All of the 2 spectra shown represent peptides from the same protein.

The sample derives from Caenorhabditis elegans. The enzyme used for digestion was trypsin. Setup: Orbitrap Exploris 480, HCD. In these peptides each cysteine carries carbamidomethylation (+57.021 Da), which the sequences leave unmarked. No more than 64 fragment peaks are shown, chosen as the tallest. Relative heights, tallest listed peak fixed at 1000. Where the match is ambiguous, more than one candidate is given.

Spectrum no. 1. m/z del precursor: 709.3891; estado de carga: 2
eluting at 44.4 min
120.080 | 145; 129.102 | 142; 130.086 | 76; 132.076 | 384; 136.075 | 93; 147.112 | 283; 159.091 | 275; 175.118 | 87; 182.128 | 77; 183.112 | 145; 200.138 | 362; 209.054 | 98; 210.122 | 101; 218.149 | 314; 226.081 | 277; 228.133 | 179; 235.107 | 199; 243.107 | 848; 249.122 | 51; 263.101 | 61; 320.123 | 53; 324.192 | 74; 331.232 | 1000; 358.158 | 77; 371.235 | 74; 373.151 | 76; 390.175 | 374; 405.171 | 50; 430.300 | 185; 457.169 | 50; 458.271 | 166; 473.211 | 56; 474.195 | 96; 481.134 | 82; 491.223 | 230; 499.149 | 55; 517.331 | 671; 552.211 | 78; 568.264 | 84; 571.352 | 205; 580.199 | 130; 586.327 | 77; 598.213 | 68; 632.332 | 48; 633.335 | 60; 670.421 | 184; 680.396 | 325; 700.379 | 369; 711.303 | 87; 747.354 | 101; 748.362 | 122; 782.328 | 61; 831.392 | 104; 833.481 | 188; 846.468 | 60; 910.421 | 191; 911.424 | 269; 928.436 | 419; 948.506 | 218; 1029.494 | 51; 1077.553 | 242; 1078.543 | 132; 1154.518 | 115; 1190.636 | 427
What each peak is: y1 +R = 175.118; y3 +PV = 371.235; y4 +S = 458.271; y5 +I = 571.352; y6 +V = 670.421; y7 +Y = 833.481; y8 +D = 948.506; y9 +E = 1077.553; y10 +L = 1190.636; b2 +QV = 228.133; b2-H2O = 210.122; b3-NH3 = 324.192; b5-NH3 = 568.264; a2 = 200.138; parent-H2O 2+ = 700.379; int(LED) = 358.158; imm Y = 136.075
Best candidate: QVLEDYVISPVR
Reliability: very high, 99%

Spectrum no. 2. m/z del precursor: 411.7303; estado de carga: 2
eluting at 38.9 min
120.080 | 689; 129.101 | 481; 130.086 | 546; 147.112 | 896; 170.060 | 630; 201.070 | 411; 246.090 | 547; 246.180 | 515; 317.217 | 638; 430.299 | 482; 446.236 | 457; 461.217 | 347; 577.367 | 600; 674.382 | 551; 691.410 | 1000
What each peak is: y1 +K = 147.112; y2 +V = 246.180; y3 +A = 317.217; y4 +L = 430.299; y5 +F = 577.367; y6 +N = 691.410; b2 +MN = 246.090; y1-H2O = 129.101; y1-NH3 = 130.086; y6-NH3 = 674.382; int(NFLA) = 446.236; imm F = 120.080
Best candidate: MNFLAVK
Reliability: very high, 99%

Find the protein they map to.
ATPase family protein 2 homolog (cdc-48.3, Q21222).

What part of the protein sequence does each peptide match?
QVLEDYVISPVR (256-267), MNFLAVK (519-525).

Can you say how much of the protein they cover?
The covered part amounts to 19 of 724 residues (3%).